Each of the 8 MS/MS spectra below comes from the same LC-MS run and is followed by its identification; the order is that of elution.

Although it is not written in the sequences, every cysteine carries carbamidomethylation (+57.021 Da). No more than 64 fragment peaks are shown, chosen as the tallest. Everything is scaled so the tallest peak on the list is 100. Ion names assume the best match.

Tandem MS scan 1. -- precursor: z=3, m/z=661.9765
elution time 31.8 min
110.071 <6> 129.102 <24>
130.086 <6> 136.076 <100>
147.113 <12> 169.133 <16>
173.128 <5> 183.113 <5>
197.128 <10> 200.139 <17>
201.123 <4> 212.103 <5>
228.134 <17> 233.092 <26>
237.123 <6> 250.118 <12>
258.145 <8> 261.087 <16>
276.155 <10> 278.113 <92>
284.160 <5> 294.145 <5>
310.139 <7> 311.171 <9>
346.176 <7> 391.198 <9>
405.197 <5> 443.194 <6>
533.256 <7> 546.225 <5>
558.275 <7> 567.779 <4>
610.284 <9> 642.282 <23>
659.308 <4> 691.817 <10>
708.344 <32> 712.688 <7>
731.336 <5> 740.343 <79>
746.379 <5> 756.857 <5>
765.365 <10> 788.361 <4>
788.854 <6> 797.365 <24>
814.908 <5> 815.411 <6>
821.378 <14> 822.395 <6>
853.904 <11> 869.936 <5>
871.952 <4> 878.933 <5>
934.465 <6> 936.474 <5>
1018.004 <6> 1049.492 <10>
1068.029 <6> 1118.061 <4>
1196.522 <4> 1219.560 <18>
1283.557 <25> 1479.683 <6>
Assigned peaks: 136.076 is immonium Y; 278.113 is b2; 740.343 is y12^2+; 708.344 is y12-CH4SO^2+; 1283.557 is y10; 797.365 is y13^2+; 129.102 is y1-H2O; 642.282 is y10^2+; 1219.560 is y10-CH4SO; 228.134 is internal NI; 200.139 is internal NI-CO; 261.087 is b2-NH3; 169.133 is internal PV-CO; 821.378 is y6; 147.113 is y1; 250.118 is a2; 853.904 is y14^2+; 765.365 is y13-CH4SO^2+; 197.128 is internal PV; 276.155 is y2; 691.817 is y11^2+; 1049.492 is y8; 610.284 is y10-CH4SO^2+; 311.171 is internal NPV; 391.198 is b3; 258.145 is y2-H2O; 533.256 is y4; 130.086 is y1-NH3; 788.854 is y13-NH3^2+; 934.465 is y7; 1479.683 is y12; 731.336 is y12-H2O^2+; 405.197 is y3; 212.103 is internal NP; 284.160 is internal PVS; 546.225 is internal PVSM[+15.9949]D; 788.361 is y13-H2O^2+; 1196.522 is y9; 659.308 is internal PVSM[+15.9949]DI
Possible peptides:
1) YNINPVSM[+15.9949]DICKQEEK (almost certain, 99%)

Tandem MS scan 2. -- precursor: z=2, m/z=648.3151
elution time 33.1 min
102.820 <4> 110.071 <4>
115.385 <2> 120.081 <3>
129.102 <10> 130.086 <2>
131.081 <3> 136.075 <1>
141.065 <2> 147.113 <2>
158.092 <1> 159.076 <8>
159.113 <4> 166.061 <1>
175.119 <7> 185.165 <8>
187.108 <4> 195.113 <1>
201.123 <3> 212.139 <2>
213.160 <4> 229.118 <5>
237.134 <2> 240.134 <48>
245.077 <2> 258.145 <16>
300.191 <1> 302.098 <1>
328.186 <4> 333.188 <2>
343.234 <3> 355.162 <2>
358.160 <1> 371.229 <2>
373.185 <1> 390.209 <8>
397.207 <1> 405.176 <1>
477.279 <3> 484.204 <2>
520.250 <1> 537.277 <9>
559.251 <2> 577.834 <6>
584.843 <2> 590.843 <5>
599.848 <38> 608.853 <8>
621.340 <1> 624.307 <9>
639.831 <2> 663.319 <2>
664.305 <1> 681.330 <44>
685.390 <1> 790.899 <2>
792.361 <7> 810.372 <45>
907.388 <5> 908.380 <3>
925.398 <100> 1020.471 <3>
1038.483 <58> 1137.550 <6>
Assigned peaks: 925.398 is y9; 1038.483 is y10; 240.134 is b3-H2O; 810.372 is y8; 681.330 is y7; 258.145 is b3; 624.307 is y6; 537.277 is y5; 185.165 is internal VL-CO; 159.076 is b2; 390.209 is y4; 175.119 is y1; 792.361 is y8-H2O; 1137.550 is y11; 229.118 is internal LD; 907.388 is y9-H2O; 328.186 is internal VLD; 187.108 is internal SV; 213.160 is internal VL; 159.113 is internal SV-CO; 131.081 is a2; 1020.471 is b11; 201.123 is internal LD-CO; 120.081 is immonium F; 343.234 is a4; 908.380 is y9-NH3; 245.077 is internal DE; 333.188 is y3; 371.229 is b4; 141.065 is b2-H2O; 663.319 is y7-H2O; 158.092 is y1-NH3; 520.250 is y5-NH3; 300.191 is internal SVL; 373.185 is y4-NH3; 358.160 is internal LDE; 302.098 is internal DEG; 664.305 is y7-NH3
Possible peptides:
1) ASVLDEGSFGGTR (almost certain, 99%)

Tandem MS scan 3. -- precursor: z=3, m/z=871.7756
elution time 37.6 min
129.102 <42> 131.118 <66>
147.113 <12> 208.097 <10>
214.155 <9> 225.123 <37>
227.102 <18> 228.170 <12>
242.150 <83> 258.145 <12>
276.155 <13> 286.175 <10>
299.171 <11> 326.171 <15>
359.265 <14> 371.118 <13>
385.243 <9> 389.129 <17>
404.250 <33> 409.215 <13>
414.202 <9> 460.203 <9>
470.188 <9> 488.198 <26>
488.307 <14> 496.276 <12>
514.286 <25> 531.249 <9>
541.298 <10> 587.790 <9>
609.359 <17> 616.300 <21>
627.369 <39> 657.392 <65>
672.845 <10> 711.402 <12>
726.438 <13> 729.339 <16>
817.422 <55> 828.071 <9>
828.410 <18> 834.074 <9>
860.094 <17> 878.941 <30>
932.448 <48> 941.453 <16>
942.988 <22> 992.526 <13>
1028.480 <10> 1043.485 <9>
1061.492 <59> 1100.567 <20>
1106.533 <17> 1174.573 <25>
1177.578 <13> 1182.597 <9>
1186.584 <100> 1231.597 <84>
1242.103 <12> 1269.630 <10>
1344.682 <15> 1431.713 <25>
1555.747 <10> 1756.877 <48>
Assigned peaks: 1186.584 is y22^2+; 1231.597 is y11; 242.150 is b2; 657.392 is y6; 1061.492 is y9; 817.422 is y7; 1756.877 is y16; 932.448 is y8; 129.102 is y1-H2O; 225.123 is b2-NH3; 404.250 is y3; 878.941 is y16^2+; 1174.573 is y10; 1431.713 is y13; 942.988 is y17^2+; 616.300 is y11^2+; 1100.567 is y20^2+; 227.102 is internal PE; 389.129 is internal GDSE; 729.339 is b7; 326.171 is internal PEV; 1344.682 is y12; 276.155 is y2; 992.526 is y18^2+; 409.215 is y7^2+; 1177.578 is y22-H2O^2+; 147.113 is y1; 228.170 is internal VK; 258.145 is y2-H2O; 1242.103 is y23-NH3^2+; 299.171 is b3; 1269.630 is b12; 672.845 is y12^2+; 531.249 is y9^2+; 587.790 is y10^2+; 834.074 is y23^3+; 1043.485 is y9-H2O; 414.202 is b4; 1182.597 is b11; 214.155 is a2
Possible peptides:
1) LQGDSEVKPEVSLGLEDCPGVKEK (almost certain, 99%)

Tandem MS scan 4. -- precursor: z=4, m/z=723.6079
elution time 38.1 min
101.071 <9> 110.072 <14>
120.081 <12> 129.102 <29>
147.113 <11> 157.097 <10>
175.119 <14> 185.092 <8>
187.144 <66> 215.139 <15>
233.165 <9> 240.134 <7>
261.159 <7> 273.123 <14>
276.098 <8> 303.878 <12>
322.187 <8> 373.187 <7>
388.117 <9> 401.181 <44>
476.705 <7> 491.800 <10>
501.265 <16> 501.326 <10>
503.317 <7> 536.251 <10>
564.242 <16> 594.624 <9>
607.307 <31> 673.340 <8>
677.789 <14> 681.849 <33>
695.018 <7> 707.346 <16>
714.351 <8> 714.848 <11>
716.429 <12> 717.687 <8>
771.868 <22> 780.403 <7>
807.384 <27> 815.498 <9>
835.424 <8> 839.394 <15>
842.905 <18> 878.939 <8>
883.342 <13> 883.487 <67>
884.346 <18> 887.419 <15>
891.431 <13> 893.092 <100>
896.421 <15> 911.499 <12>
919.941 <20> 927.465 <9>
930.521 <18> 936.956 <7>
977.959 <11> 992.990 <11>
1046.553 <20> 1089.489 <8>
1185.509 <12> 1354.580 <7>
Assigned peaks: 893.092 is y25^3+; 187.144 is a2; 607.307 is y10^2+; 807.384 is y14^2+; 771.868 is y13^2+; 919.941 is y17^2+; 842.905 is y15^2+; 707.346 is y12^2+; 215.139 is b2; 175.119 is y1; 110.072 is immonium H; 891.431 is y16^2+; 120.081 is immonium F; 501.326 is y4; 594.624 is y16^3+; 240.134 is internal PAA
Possible peptides:
1) TLPNGRDALDGPAAEAEPEHSFDGLRR (highly likely, 90%)

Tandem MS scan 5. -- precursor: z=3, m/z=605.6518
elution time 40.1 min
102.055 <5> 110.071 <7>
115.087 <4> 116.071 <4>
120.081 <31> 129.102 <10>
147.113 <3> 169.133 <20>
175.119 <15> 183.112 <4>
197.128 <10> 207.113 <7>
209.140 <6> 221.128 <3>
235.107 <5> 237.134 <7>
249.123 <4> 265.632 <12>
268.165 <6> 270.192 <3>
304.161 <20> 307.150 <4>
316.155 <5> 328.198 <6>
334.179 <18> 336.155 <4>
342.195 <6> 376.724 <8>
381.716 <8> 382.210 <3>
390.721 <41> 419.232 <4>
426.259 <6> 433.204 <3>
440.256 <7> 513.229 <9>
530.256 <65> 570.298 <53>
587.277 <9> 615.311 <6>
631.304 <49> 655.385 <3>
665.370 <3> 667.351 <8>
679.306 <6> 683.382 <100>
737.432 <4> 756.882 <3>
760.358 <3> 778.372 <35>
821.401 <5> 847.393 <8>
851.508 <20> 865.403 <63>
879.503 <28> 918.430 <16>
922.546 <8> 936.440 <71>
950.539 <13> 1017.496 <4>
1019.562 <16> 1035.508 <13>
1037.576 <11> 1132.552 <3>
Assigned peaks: 683.382 is b6; 936.440 is y8; 530.256 is y4; 865.403 is y7; 570.298 is b5; 631.304 is y5; 390.721 is b7^2+; 778.372 is y6; 120.081 is immonium F; 879.503 is b8; 169.133 is internal PV-CO; 304.161 is y2; 851.508 is a8; 918.430 is y8-H2O; 1019.562 is b10-H2O; 175.119 is y1; 950.539 is b9; 1035.508 is y9; 265.632 is y4^2+; 1037.576 is b10; 197.128 is internal PV; 513.229 is y4-NH3; 922.546 is a9; 381.716 is b7-H2O^2+; 847.393 is y7-H2O; 207.113 is internal SF-CO; 440.256 is b8^2+; 342.195 is b6^2+; 268.165 is internal PVA; 235.107 is internal SF; 102.055 is immonium E; 316.155 is y5^2+; 1017.496 is y9-H2O; 249.123 is internal FT; 307.150 is y5-H2O^2+; 336.155 is internal SFT; 221.128 is internal FT-CO; 760.358 is y6-H2O; 382.210 is b7-NH3^2+; 1132.552 is y10; 655.385 is a6; 665.370 is b6-H2O; 433.204 is y3; 270.192 is b2
Possible peptides:
1) LRQGDLPVASFTPEER (almost certain, 99%)

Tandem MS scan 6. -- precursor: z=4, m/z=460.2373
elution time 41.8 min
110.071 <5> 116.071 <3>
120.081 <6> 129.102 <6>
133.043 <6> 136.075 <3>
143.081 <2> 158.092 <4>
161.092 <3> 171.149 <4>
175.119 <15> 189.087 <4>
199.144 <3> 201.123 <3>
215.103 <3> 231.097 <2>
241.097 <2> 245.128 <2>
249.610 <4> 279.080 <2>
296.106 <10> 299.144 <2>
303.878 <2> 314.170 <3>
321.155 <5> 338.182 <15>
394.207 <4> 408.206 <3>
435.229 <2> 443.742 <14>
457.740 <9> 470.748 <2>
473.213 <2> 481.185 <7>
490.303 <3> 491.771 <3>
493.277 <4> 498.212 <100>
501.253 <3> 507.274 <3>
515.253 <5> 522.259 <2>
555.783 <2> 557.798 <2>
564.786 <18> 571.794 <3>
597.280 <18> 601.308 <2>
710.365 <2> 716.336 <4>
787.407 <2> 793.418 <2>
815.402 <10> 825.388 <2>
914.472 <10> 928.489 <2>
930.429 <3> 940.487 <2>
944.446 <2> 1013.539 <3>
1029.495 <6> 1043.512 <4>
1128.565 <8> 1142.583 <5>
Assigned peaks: 498.212 is y3; 564.786 is b10^2+; 597.280 is y4; 338.182 is y2; 175.119 is y1; 815.402 is b7; 914.472 is b8; 457.740 is b8^2+; 1128.565 is b10; 481.185 is y3-NH3; 120.081 is immonium F; 133.043 is immonium C(cam); 110.071 is immonium H; 321.155 is y2-NH3; 249.610 is y3^2+; 716.336 is b6; 171.149 is internal VV-CO; 189.087 is b2; 158.092 is y1-NH3; 136.075 is immonium Y; 507.274 is b9^2+; 215.103 is internal DV; 408.206 is b7^2+; 314.170 is internal DVV; 161.092 is a2; 199.144 is internal VV; 1013.539 is b9; 473.213 is b4; 710.365 is y5; 601.308 is b5; 241.097 is y3-NH3^2+; 299.144 is y4^2+; 555.783 is b10-H2O^2+; 787.407 is a7; 825.388 is y6
Possible peptides:
1) STFHKDVVVDLVCYR (almost certain, 99%)

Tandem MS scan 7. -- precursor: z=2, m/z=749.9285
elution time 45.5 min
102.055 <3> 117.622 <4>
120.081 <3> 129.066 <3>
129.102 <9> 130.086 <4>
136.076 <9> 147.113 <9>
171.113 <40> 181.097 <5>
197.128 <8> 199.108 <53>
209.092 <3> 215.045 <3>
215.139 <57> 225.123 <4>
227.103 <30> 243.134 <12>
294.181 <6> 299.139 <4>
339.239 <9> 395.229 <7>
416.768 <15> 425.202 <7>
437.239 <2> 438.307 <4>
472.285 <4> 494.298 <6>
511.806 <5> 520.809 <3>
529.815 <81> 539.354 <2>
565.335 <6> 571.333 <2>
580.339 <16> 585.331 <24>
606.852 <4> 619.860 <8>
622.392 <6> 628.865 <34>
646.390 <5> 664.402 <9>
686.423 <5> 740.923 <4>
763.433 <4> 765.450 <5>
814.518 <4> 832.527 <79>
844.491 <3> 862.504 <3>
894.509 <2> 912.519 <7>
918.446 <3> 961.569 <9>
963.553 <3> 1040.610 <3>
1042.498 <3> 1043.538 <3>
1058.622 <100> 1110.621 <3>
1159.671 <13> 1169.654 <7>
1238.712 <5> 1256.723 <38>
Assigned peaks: 1058.622 is y9; 529.815 is y9^2+; 832.527 is y7; 215.139 is a2; 199.108 is internal PT; 171.113 is internal PT-CO; 1256.723 is y11; 628.865 is y11^2+; 227.103 is internal PE; 580.339 is y10^2+; 416.768 is y7^2+; 1159.671 is y10; 243.134 is b2; 664.402 is internal PEPLKV; 129.102 is y1-H2O; 961.569 is y8; 339.239 is internal PLK; 147.113 is y1; 619.860 is y11-H2O^2+; 425.202 is internal PTPE; 395.229 is y3; 622.392 is y5; 294.181 is y2; 565.335 is internal PEPLK; 494.298 is y4; 181.097 is internal PT-H2O; 686.423 is internal PLKVTF; 1238.712 is y11-H2O; 814.518 is y7-H2O; 225.123 is b2-H2O; 472.285 is y8-H2O^2+; 740.923 is p-H2O^2+; 130.086 is y1-NH3; 438.307 is internal PLKV; 1040.610 is y9-H2O; 102.055 is a1; 520.809 is y9-H2O^2+; 120.081 is immonium F; 209.092 is internal PE-H2O; 571.333 is y10-H2O^2+; 437.239 is internal PEPL; 539.354 is internal PLKVT
Possible peptides:
1) EIPTPEPLKVTFK (almost certain, 99%)

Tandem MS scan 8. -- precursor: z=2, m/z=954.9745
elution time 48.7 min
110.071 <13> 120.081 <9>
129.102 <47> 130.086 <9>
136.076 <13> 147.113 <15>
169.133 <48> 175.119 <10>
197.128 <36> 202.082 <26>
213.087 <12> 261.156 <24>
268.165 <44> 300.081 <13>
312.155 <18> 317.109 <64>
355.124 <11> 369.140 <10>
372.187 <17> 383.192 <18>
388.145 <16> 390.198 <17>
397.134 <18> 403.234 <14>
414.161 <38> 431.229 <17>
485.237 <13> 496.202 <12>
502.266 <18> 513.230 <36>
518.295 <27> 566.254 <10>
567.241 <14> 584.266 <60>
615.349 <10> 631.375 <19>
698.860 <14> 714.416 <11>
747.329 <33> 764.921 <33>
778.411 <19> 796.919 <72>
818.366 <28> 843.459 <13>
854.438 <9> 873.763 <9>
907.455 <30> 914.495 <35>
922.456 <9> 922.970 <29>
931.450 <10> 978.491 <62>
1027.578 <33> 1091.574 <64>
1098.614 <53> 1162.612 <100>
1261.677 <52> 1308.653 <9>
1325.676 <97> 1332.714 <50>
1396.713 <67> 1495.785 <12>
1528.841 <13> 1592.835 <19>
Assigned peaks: 1162.612 is y10; 1325.676 is y11; 796.919 is y14^2+; 1396.713 is y12; 317.109 is b3; 1091.574 is y9; 978.491 is y8; 584.266 is b6; 1098.614 is y10-CH4SO; 1261.677 is y11-CH4SO; 1332.714 is y12-CH4SO; 169.133 is internal PV-CO; 129.102 is y1-H2O; 268.165 is internal PVA; 414.161 is b4; 197.128 is internal PV; 513.230 is b5; 914.495 is y8-CH4SO; 1027.578 is y9-CH4SO; 747.329 is b7; 764.921 is y14-CH4SO^2+; 907.455 is y7; 922.970 is p-CH4SO^2+; 818.366 is b8; 518.295 is y4; 202.082 is b2; 261.156 is y2; 778.411 is y6; 1592.835 is y14; 631.375 is y5; 502.266 is internal PVAYA; 397.134 is b4-NH3; 383.192 is internal DPVA; 312.155 is internal DPV; 431.229 is internal PVAY; 390.198 is y3; 372.187 is y3-H2O; 147.113 is y1; 698.860 is y12^2+; 567.241 is b6-NH3; 136.076 is immonium Y; 1528.841 is y14-CH4SO; 485.237 is a5; 300.081 is b3-NH3; 843.459 is y7-CH4SO; 213.087 is internal DP; 496.202 is b5-NH3; 1495.785 is y13; 714.416 is y6-CH4SO; 615.349 is internal PVAYAL; 931.450 is b9; 566.254 is b6-H2O; 1308.653 is y11-NH3; 130.086 is y1-NH3; 854.438 is y15^2+
Possible peptides:
1) SNDPVAYALAEM[+15.9949]LKENK (almost certain, 99%)

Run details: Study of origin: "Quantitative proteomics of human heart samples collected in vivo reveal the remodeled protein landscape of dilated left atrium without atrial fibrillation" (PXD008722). The sample is from Homo sapiens. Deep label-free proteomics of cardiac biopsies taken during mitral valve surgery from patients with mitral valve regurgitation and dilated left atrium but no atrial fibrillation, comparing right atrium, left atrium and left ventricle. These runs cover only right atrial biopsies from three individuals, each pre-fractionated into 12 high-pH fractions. Experimental condition: material: right atrium biopsy; clinical group: mitral valve regurgitation; fraction: 1. The peptides result from digestion with trypsin. The spectra come from Q Exactive, and fragmentation was by HCD.